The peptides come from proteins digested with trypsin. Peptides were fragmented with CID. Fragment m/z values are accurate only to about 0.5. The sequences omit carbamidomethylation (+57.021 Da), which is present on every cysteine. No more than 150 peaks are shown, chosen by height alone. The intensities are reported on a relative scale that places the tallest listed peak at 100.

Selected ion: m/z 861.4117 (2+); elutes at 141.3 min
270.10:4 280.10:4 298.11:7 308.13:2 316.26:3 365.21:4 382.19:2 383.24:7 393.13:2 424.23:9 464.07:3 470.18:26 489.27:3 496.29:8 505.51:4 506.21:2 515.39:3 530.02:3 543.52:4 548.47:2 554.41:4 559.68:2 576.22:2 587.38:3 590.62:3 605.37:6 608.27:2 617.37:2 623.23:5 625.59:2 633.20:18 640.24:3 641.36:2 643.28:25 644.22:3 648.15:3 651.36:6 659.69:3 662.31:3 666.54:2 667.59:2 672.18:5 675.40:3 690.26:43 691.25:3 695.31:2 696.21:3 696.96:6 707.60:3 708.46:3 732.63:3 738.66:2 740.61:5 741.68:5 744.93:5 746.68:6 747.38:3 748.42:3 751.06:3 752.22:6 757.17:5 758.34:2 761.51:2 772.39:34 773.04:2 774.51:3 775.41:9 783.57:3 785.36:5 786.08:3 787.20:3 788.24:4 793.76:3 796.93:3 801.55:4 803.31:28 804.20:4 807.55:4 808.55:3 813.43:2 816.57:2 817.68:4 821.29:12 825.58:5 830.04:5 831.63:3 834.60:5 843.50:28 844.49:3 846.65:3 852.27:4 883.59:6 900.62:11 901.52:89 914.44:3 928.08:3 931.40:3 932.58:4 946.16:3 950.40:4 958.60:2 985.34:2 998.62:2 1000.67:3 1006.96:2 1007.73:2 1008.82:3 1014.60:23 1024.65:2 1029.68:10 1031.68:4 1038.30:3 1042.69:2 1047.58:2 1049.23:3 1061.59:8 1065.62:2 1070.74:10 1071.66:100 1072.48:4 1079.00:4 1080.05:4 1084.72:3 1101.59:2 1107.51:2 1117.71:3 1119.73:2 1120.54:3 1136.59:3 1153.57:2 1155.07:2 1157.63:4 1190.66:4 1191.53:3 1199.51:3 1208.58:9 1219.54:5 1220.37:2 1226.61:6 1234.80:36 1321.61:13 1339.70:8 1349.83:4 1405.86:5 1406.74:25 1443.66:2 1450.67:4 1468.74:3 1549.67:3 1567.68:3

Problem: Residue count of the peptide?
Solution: Number of residues: 14.

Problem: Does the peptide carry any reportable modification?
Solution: Yes - a heavy SILAC label on K14.

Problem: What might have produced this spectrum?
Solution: EWGDYGIEEFLEVK(+8.01), 99%

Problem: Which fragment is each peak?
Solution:
m/z 298.11: b2-H2O
m/z 316.26: b2
m/z 383.24: y3
m/z 470.18: b4-H2O
m/z 496.29: y4
m/z 633.20: b5-H2O
m/z 643.28: y5
m/z 644.22: y5 isotope
m/z 651.36: b5
m/z 690.26: b6-H2O
m/z 691.25: b6-H2O isotope
m/z 772.39: y6
m/z 803.31: b7-H2O
m/z 804.20: b7-H2O isotope
m/z 821.29: b7
m/z 901.52: y7
m/z 950.40: b8
m/z 1014.60: y8
m/z 1061.59: b9-H2O
m/z 1071.66: y9
m/z 1072.48: y9 isotope
m/z 1208.58: b10-H2O
m/z 1226.61: b10
m/z 1234.80: y10
m/z 1321.61: b11-H2O
m/z 1339.70: b11
m/z 1406.74: y12
m/z 1450.67: b12-H2O
m/z 1468.74: b12
m/z 1549.67: b13-H2O
m/z 1567.68: b13

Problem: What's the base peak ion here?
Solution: The signal at m/z 1071.66 is annotated y9: the last 9 residues (GIEEFLEVK), charge 1+.